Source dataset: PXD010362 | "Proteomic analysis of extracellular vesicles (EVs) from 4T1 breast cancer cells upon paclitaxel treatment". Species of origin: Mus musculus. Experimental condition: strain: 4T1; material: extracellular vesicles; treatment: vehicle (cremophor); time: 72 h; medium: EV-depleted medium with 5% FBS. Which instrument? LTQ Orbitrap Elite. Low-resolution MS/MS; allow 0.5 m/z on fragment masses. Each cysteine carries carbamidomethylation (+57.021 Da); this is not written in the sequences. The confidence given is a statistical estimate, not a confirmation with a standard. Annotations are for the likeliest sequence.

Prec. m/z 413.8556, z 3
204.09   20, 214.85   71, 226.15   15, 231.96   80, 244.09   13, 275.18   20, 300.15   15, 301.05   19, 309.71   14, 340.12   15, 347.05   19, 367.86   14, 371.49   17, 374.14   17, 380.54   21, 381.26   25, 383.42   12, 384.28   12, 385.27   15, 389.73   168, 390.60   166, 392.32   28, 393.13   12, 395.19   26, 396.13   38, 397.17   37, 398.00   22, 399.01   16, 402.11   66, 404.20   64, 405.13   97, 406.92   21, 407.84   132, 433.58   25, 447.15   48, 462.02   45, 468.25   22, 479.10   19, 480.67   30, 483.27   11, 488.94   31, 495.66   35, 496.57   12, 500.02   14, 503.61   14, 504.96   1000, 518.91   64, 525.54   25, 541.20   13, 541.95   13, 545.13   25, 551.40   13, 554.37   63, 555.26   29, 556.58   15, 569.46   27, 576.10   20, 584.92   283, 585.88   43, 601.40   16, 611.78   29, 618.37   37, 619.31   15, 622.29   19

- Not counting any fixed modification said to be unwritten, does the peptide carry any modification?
  None.

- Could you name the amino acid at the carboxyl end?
  The residue is lysine (K).

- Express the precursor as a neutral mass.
  1238.545 Da, i.e. (m/z − 1.00728) × 3.

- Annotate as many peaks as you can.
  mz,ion
231.96,b2
389.73,y6++
407.84,parent-H2O+++
447.15,y7++
462.02,b4
504.96,y8++
584.92,y9++
618.37,y5
619.31,y5 M+1

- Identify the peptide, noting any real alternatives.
  ACDDCPFKVK
Probability: 99%

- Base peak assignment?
  m/z 504.96 is labelled y8++, which refers to the last 8 residues (DDCPFKVK), charge 2+.